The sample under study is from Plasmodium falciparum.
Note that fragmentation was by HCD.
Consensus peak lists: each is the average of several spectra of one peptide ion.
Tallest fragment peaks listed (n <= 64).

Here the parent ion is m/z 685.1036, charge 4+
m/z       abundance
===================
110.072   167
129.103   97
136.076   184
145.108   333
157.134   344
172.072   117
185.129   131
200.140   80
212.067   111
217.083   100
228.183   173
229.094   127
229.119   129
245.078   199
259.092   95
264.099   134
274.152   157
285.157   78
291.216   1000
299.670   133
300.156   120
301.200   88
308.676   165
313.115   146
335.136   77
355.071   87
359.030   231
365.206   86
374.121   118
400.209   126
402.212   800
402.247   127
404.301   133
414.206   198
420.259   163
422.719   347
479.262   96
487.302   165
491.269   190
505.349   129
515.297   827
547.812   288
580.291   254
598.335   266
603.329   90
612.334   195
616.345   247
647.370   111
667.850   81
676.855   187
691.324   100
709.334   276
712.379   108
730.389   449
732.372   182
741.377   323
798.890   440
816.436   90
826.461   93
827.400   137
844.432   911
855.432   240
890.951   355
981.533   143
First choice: (itraq4)-EQITNNIAIDEEELK(itraq4)EC(cam)EK(itraq4)
Reliability: 99%
Cleavages seen: 18 of 18 | Order not fixed by the main ion series: none
Fragment assignments:
- intact tag, 145.11
- internal IA-CO, 157.13
- internal IA, 185.13
- internal DE-CO, 217.08
- internal NN, 229.09
- internal ID, 229.12
- internal DE, 245.08
- internal EE, 259.09
- b1, 274.15
- y1, 291.22
- internal AID, 300.16
- internal DEE, 374.12
- b2, 402.21
- y2-H2O, 402.25
- y2, 420.26
- a3, 487.30
- y5++, 491.27
- b3, 515.30
- y6++, 547.81
- y3, 580.29
- b4-H2O, 598.34
- y7-H2O++, 603.33
- y7++, 612.33
- b4, 616.35
- y8-H2O++, 667.85
- y8++, 676.86
- y4-H2O, 691.32
- y4, 709.33
- b5-H2O, 712.38
- b5, 730.39
- y9-H2O++, 732.37
- y9++, 741.38
- y10++, 798.89
- a6, 816.44
- b6-NH3, 827.40
- b6, 844.43
- y11++, 855.43
- y12++, 890.95
- y5, 981.53